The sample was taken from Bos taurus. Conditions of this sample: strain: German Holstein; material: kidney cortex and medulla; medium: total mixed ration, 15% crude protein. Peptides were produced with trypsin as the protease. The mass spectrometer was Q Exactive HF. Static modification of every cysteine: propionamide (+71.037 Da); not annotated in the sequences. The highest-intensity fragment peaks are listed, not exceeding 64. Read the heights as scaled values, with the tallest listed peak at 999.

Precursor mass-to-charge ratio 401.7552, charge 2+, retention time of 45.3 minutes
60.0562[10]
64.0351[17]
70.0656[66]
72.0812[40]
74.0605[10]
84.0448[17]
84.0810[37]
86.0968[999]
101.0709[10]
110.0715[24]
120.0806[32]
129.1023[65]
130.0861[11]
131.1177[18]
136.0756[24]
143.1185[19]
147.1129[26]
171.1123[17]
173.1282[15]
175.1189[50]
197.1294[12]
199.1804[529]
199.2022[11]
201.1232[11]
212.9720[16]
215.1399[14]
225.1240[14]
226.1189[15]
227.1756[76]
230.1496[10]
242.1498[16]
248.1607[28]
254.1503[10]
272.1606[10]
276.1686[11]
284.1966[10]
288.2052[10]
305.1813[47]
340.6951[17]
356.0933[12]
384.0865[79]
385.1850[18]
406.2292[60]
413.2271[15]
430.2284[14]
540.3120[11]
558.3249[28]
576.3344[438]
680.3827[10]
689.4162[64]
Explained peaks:
* 74.0605 = imm(T)
* 84.0810 = imm(K-17)
* 86.0968 = imm(L/I)
* 129.1023 = y1-18
* 130.0861 = y1-17
* 143.1185 = int IG-28
* 147.1129 = y1
* 171.1123 = int IG
* 197.1294 = int LT-18
* 199.1804 = a2
* 215.1399 = int LT
* 227.1756 = b2
* 230.1496 = y2-18
* 248.1607 = y2
* 254.1503 = int GLT-18
* 272.1606 = int GLT
* 284.1966 = b3
* 305.1813 = y3
* 406.2292 = y4
* 558.3249 = y6-18
* 576.3344 = y6
* 689.4162 = y7
Best match: LIGLTGTK (confidence 0.99)
Modifications: none
Chemical formula: C36H67N9O11
Theoretical neutral mass: 801.4960 Da
Mass error: -0.2 ppm
Bonds covered: 7 of 7
Protein: Protein SCO1 homolog, mitochondrial (SCO1, A1A4J8)
Protein's organism: Bos taurus
Measured neutral mass: 801.496 Da
Order taken from the database: none